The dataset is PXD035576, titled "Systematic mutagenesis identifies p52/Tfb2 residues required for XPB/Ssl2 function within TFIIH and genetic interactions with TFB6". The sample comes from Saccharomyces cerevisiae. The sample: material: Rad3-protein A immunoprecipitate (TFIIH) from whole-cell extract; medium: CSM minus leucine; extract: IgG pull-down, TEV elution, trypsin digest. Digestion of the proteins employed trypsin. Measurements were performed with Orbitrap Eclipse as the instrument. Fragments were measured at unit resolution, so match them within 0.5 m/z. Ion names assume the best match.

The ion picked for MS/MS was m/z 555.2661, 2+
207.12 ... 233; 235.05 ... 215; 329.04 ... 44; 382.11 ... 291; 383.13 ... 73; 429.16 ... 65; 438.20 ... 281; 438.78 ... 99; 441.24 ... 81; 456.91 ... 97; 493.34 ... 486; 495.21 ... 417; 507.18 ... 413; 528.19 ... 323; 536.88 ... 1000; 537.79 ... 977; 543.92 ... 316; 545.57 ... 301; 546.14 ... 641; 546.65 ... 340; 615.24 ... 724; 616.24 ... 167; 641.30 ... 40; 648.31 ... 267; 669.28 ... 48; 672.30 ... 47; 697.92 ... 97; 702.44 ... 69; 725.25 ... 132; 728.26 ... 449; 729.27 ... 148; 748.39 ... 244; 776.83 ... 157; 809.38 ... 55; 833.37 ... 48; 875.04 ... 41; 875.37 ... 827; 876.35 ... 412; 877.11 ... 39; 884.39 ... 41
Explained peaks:
y4	441.24
y5 +S	528.19
y6 +S	615.24
y7 +L	728.26
y8 +F	875.37
y8²⁺	438.20
b2 +SF	235.05
b3 +F	382.11
b4 +L	495.21
b6 +SS	669.28
y8-H2O²⁺	429.16
a2	207.12
a6	641.30
precursor-H2O²⁺	546.14
b3 M+1	383.13
y6 M+1	616.24
y7 M+1	729.27
y8 M+1	876.35
What it could be:
- SFFLSSDVAH [99%]
Precursor mass error: -1.2 ppm | Explained intensity: 51% | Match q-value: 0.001 | Organism: Saccharomyces cerevisiae | Specificity: one end was not made by the enzyme